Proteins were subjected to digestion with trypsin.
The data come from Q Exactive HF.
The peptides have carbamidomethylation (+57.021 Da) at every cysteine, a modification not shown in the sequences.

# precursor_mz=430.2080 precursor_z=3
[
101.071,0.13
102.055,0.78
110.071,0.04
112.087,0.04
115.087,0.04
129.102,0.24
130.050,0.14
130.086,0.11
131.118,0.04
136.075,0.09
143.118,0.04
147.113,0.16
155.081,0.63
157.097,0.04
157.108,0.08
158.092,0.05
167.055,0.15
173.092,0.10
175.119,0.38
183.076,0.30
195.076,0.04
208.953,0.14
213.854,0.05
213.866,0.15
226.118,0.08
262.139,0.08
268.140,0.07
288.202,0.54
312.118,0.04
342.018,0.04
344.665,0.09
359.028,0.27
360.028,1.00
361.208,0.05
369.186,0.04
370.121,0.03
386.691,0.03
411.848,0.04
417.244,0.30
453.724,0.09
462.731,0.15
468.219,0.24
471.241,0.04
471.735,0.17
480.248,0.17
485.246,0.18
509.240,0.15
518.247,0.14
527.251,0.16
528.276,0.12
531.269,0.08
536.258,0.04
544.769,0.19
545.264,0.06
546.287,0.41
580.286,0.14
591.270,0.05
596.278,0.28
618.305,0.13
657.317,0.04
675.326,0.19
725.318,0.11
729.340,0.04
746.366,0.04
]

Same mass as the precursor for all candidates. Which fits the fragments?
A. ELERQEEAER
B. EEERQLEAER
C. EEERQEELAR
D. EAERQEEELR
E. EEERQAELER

Final answer: D, EAERQEEELR.

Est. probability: 0.99
Fragment ions:
immonium Q	101.071
a1	102.055
immonium R-NH3	112.087
y1-H2O	157.108
y1-NH3	158.092
a2	173.092
y1	175.119
b2-H2O	183.076
y2	288.202
b3-H2O	312.118
y3	417.244
b4-H2O	468.219
y7-H2O++	471.241
y7-NH3++	471.735
y7++	480.248
int(AERQ)	485.246
y4-H2O	528.276
y8-NH3++	536.258
y8++	544.769
y4	546.287
y9++	580.286
b5-H2O	596.278
y5-H2O	657.317
y5	675.326
b6-H2O	725.318